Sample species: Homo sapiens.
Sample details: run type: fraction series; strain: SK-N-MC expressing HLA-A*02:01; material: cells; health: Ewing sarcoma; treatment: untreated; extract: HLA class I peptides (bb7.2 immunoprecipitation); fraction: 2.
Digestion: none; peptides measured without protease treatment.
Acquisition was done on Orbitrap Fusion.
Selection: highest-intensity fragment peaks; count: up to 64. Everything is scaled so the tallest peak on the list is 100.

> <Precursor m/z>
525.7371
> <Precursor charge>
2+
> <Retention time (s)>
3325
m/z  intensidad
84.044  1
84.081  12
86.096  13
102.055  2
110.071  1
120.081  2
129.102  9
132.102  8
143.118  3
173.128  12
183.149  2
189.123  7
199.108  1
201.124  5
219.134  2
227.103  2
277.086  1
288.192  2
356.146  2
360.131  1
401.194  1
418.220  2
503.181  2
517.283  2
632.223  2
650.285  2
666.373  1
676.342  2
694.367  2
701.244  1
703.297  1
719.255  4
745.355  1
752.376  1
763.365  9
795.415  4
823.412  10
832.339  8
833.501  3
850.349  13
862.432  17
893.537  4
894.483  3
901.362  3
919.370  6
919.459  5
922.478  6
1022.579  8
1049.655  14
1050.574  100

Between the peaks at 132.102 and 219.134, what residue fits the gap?
They sit 87.032 apart, and that matches serine (S) (residue mass 87.032).

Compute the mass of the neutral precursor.
By the relation M = (m/z − 1.00728) × 2, M is 1049.460 Da.

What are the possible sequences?
SLPEEM[+15.9949]ESL - 0.99

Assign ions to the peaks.
84.044	Imm-E-H2O
86.096	Imm-L/I
102.055	Imm-E
132.102	y(1)
173.128	a(2)
201.124	b(2)
219.134	y(2)
356.146	int(PEE)
503.181	int(PEEM[+15.9949])
632.223	int(PEEM[+15.9949]E)
703.297	b(6)
719.255	int(PEEM[+15.9949]ES)
832.339	b(7)
850.349	y(7)
901.362	b(8)-H2O
919.370	b(8)

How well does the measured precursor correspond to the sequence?
Calc. m/z 525.7366, error +0.9 ppm.

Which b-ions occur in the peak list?
b2, b6, b7 and b8.

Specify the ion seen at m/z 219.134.
The ion observed at m/z 219.134 is y(2). It represents the last 2 residues (SL), charge 1+.

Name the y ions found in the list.
y1, y2 and y7.